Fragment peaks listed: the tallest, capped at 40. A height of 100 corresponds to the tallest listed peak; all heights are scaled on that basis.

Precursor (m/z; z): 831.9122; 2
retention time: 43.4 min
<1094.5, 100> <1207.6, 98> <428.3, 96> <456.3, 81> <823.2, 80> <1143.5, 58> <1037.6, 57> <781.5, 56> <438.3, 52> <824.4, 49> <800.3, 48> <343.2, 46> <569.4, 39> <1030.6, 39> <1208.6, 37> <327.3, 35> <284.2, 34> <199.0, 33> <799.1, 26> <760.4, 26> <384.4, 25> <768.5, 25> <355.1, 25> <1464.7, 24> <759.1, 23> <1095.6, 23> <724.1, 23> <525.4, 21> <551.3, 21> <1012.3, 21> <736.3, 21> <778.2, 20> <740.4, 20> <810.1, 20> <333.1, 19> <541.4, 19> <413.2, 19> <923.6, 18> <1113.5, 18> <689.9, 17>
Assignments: {"284.2": "y2 +HK", "413.2": "y3 +E", "824.4": "y6 +M(+15.99)TY", "923.6": "y7 +V", "1037.6": "y8 +N", "1094.5": "y9 +G", "1207.6": "y10 +I", "1464.7": "y13 +SGI", "781.5": "y14^2+ +P", "199.0": "b2 +TP", "343.2": "b4 +SG", "456.3": "b5 +I", "569.4": "b6 +I", "740.4": "b8 +GN", "759.1": "b14^2+", "724.1": "y13-H2O^2+", "438.3": "b5-H2O", "551.3": "b6-H2O", "428.3": "a5", "541.4": "a6", "823.2": "precursor-H2O^2+", "1095.6": "y9 13C", "1208.6": "y10 13C"}
Possible peptides: {"TPSGIIGNVM(+15.99)TYEHK": 0.99}
Modified residues: oxidation on M10; Molecular formula: C72H115N19O24S; Mass error: +0.9 ppm; Observed mass: 1661.810 Da

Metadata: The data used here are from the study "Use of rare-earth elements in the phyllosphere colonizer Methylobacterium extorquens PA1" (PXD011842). Origin (species): Methylorubrum extorquens PA1. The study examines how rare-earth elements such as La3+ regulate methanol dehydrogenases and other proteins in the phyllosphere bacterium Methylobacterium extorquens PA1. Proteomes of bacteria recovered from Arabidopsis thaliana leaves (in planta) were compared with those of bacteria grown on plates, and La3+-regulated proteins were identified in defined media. Digestion: trypsin. MS instrument: Orbitrap Fusion | fragmentation: HCD. MS2 resolution: low (0.5 m/z tolerance).